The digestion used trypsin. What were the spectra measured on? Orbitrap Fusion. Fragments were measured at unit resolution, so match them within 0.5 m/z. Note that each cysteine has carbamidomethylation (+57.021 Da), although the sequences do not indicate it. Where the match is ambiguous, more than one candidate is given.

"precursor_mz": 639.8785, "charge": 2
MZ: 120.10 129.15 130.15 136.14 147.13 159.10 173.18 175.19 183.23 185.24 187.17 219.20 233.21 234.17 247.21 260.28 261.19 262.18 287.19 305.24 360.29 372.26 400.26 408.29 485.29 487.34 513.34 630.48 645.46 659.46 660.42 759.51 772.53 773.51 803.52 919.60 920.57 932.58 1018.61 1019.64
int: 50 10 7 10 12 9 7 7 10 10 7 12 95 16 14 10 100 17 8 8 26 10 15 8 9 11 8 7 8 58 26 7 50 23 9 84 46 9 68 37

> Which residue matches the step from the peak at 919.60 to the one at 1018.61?
The distance between the peaks is 99.01, which fits the residue mass of valine (V), 99.07.

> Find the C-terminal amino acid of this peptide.
That is lysine (K).

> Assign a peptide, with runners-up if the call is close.
FLVFLGDNILK (high, 99%)

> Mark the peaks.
{"y1-H2O+": 129.15, "y1+": 147.13, "a2+": 233.21, "y2+": 260.28, "b2+": 261.19, "b3+": 360.29, "y4+": 487.34, "y6+": 659.46, "y6+ isotope": 660.42, "y7+": 772.53, "y7+ isotope": 773.51, "y8+": 919.60, "y8+ isotope": 920.57, "y9+": 1018.61}

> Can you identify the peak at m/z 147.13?
m/z 147.13 = y1+; the last residue (K), charge 1+.